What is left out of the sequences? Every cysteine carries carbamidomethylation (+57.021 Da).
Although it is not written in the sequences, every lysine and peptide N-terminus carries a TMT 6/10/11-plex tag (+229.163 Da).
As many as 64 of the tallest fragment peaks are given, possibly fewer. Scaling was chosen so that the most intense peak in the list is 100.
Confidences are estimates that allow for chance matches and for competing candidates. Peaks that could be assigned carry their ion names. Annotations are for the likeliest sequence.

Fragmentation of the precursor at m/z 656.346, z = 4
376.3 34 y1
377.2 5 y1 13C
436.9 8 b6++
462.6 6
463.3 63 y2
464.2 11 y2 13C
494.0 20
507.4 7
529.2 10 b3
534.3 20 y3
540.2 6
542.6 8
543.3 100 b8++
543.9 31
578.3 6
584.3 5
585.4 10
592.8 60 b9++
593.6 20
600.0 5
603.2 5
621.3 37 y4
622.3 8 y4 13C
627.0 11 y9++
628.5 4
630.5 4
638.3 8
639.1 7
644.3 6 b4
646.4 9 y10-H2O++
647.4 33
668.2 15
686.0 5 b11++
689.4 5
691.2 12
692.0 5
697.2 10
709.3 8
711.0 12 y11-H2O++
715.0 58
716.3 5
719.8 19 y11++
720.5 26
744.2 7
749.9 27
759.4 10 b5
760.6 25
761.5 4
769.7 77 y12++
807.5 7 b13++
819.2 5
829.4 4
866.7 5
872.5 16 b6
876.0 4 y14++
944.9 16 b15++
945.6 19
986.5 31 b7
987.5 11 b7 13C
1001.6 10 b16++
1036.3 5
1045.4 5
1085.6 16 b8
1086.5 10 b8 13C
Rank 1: LGEDN[Deamidated]INVVEGNEQFISASK - good, 95%
PTMs: deamidation on N5
Formula: C108[13C]8H186N26[15N]2O40
Monoisotopic mass: 2621.3590 Da
Bond coverage: 14 of 19
Source protein: Serine protease 1 (PRSS1, P00760)
Residues: 73-92
Species: Bos taurus
Observed mass: 2621.355 Da
Stretches of unproven order: L1-E3, E10-G11, N12-E13, Q14-F15

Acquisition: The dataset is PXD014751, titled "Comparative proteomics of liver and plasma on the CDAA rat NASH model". Organism(s): Rattus norvegicus. Conditions of this sample: strain: Han Wistar (RjHan:WI); time: 12 weeks on diet; diet: CDAA and CSAA animals mixed in one TMT plex. Cleavage enzyme: trypsin. For these measurements the instrument was Orbitrap Fusion Lumos and fragmentation was done by CID. Low-resolution MS/MS; allow 0.5 m/z on fragment masses.